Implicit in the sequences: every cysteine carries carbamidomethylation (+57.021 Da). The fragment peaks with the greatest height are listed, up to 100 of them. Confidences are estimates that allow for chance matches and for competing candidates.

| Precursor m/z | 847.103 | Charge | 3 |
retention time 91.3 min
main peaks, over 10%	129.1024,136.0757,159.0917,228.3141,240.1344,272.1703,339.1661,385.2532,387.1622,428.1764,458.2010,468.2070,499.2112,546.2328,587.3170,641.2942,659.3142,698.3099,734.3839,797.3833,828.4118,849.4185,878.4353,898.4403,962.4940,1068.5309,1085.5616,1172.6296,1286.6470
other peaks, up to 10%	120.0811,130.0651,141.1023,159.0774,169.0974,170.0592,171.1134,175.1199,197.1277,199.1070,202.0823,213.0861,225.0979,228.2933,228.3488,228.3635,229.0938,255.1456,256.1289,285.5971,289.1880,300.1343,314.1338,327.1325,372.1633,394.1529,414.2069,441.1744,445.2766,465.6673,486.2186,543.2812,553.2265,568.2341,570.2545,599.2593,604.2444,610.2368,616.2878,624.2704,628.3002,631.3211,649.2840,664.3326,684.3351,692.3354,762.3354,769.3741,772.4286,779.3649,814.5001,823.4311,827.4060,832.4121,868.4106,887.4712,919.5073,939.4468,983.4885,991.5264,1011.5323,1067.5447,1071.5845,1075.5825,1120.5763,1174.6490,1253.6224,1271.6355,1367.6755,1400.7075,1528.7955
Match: HSSYAIPAALQNNPLLDFSDLPR
Posterior probability: 0.99
Modified residues: none
Molecular formula: C114H175N31O35
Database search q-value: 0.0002
Protein match: oligopeptidase A (prlC_1, A0AAX2J010)
Protein positions: 28-50
Observed mass: 2538.287 Da
Stretches of unproven order: H1-S2, S3-A5, P7-A8, S19-D20
Fragment ions: 120.0811: immonium F; 136.0757: immonium Y; 175.1199: y1; 225.0979: b2; 229.0938: b4-H2O²⁺; 240.1344: int. PAA; 255.1456: y2-NH3; 272.1703: y2; 385.2532: y3; 414.2069: b8²⁺; 546.2328: b5; 587.3170: y5; 631.3211: a6; 641.2942: b6-H2O; 659.3142: b6; 684.3351: b13²⁺; 734.3839: y6; 827.4060: b8; 849.4185: y7; 898.4403: b9; 962.4940: y8; 1011.5323: b10; 1075.5825: y9; 1172.6296: y10; 1253.6224: b12; 1367.6755: b13; 1400.7075: y12; 1528.7955: y13

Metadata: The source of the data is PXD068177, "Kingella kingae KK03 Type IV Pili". Organism: Kingella kingae PYKK081. The sample: strain: KK03; genotype: wild type; material: purified type IV pili; medium: chocolate agar. Digested with trypsin. The data come from Orbitrap Exploris 480.